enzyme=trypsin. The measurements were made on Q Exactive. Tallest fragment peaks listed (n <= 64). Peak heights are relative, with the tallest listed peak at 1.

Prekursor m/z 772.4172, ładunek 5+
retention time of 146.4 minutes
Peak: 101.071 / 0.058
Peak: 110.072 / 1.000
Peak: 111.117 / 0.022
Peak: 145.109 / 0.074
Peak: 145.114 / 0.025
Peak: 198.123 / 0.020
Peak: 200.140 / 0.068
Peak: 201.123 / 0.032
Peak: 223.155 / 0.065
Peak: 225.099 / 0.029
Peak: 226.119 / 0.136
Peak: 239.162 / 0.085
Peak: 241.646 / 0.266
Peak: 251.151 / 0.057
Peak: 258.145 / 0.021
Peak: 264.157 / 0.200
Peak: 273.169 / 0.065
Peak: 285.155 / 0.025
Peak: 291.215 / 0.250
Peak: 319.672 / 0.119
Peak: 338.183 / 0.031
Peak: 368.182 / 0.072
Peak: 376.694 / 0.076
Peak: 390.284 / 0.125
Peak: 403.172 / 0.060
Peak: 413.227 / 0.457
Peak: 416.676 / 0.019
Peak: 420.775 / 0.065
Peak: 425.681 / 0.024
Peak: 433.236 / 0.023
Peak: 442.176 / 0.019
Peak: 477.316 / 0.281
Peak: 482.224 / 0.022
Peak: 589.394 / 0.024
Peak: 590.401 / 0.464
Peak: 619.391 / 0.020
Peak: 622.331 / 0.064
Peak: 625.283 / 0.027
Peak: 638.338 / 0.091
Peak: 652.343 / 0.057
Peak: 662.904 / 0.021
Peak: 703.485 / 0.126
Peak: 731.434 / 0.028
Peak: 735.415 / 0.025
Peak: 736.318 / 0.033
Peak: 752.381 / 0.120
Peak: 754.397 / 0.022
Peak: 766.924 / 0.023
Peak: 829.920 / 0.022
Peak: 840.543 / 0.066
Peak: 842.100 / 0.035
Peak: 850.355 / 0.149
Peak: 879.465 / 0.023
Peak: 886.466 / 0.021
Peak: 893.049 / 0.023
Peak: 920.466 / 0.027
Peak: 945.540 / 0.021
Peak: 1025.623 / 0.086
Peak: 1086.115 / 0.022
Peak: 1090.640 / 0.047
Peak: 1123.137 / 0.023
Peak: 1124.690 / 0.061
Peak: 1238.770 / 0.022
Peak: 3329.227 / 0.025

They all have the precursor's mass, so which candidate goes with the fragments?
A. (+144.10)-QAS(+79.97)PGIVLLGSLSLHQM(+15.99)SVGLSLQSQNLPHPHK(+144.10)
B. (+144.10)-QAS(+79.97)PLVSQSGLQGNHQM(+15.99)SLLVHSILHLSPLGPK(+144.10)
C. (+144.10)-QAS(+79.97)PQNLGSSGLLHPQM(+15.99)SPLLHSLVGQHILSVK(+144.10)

C.

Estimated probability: 99%
Identified fragments: immonium Q 101.071; immonium H 110.072; tag ion 145.109; int(PQ-28) 198.123; int(SL) 201.123; int(LH-28) 223.155; int(HS) 225.099; int(PQ) 226.119; y3^2 239.162; int(LH) 251.151; int(LGS) 258.145; b1 273.169; int(NLG) 285.155; y1 291.215; int(LHS) 338.183; y2 390.284; b3-98 413.227; y6^2 420.775; y3 477.316; y4 590.401; y10^2 619.391; b5-98 638.338; y11^2 662.904; y5 703.485; y12^2 731.434; b5 736.318; b6-98 752.381; y6 840.543; b6 850.355; y15^2 893.049; y8 1025.623; y9 1124.690